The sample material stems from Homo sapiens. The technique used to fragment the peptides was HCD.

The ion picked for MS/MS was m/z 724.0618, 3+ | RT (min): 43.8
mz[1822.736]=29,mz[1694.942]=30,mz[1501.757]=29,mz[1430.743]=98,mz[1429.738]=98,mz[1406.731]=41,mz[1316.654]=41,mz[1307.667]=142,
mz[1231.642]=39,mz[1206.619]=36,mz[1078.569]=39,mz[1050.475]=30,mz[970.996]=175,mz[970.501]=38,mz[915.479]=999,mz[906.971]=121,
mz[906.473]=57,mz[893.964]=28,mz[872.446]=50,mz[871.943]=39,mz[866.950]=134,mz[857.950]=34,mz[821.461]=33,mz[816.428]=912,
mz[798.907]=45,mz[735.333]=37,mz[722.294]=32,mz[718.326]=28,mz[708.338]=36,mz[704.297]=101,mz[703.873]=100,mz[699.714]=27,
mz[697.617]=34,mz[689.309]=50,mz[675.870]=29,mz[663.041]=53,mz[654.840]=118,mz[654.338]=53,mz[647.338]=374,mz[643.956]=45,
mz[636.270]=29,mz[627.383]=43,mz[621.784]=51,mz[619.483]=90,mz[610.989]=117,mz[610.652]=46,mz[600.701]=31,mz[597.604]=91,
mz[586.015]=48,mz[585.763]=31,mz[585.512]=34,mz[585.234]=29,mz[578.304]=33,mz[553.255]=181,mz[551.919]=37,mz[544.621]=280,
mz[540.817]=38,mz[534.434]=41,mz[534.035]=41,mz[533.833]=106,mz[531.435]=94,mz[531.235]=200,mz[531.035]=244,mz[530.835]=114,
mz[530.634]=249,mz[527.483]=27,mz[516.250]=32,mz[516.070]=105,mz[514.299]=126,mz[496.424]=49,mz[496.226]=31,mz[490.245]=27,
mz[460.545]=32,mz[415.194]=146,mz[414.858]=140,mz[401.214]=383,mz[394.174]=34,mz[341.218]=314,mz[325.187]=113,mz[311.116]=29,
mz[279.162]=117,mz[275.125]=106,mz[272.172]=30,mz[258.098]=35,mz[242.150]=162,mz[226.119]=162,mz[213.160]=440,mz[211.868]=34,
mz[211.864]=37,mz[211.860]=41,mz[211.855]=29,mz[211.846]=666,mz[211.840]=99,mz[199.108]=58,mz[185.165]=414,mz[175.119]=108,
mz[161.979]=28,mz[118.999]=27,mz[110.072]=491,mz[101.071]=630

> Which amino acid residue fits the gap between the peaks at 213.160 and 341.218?
They sit 128.058 apart, and that matches glutamine (Q) (residue mass 128.059).

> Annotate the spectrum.
- 175.12: y1
- 401.21: y3
- 514.30: y4
- 627.38: y5
- 821.46: y7
- 1078.57: y9
- 1206.62: y10
- 1307.67: y11
- 654.34: y11 2+
- 703.87: y12 2+
- 816.43: y14 2+
- 866.95: y15 2+
- 915.48: y16 2+
- 610.65: y16 3+
- 213.16: b2
- 341.22: b3
- 1406.73: b13
- 857.95: y15-H2O 2+
- 906.47: y16-H2O 2+
- 906.97: y16-NH3 2+
- 970.50: y17-H2O 2+
- 971.00: y17-NH3 2+
- 185.17: a2
- 199.11: internal PT
- 226.12: internal QP
- 242.15: internal LQ
- 325.19: internal PQV
- 101.07: immonium Q
- 110.07: immonium H

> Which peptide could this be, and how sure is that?
VLQPTPQVTQEQGHLLPER - confident